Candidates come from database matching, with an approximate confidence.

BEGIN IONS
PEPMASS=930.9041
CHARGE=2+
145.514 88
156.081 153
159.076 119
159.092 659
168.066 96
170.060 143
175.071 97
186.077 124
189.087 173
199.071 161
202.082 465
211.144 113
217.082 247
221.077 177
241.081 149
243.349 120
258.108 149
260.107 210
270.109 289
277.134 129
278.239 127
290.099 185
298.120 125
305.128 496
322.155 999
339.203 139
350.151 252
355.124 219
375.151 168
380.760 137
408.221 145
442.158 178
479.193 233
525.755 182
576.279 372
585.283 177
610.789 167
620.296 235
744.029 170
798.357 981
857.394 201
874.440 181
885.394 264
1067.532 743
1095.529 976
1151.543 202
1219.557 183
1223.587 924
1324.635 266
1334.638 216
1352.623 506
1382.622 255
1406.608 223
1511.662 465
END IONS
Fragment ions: 221.077 is y2 +DS, 1219.557 is y11, 1382.622 is y12 +Y, 1511.662 is y13 +E, 350.151 is b2 +WY, 479.193 is b3 +E, 798.357 is b5 +YR, 885.394 is b6 +S, 1095.529 is b8 +PI, 1223.587 is b9 +Q, 1352.623 is b10 +E, 290.099 is y3-H2O, 322.155 is a2, 857.394 is a6, 1067.532 is a8, 1324.635 is a10, 175.071 is internal SS, 202.082 is internal NS, 211.144 is internal PI, 258.108 is internal QE, 339.203 is internal PIQ, 159.092 is imm(W)
Call: WYEYRSPIQENSSDS
Certainty: confident, 99%
Other contenders: none
Modified residues: none; Theoretical neutral mass: 1859.7962 Da; Mass error: -1.4 ppm; Matched intensity: 61%; Bond coverage: 9 of 14; Protein: Claudin domain-containing protein 1 (Cldnd1, Q9CQX5); Protein's organism: Mus musculus; Residues whose order the peaks leave open: W1-Y2, P7-I8, N11-S13, D14-S15

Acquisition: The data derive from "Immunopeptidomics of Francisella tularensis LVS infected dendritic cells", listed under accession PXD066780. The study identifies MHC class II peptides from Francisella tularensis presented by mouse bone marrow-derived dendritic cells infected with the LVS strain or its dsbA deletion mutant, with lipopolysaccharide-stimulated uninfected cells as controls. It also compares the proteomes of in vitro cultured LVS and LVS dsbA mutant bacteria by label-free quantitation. No protease was added before measurement. The instrument in this experiment was Q Exactive.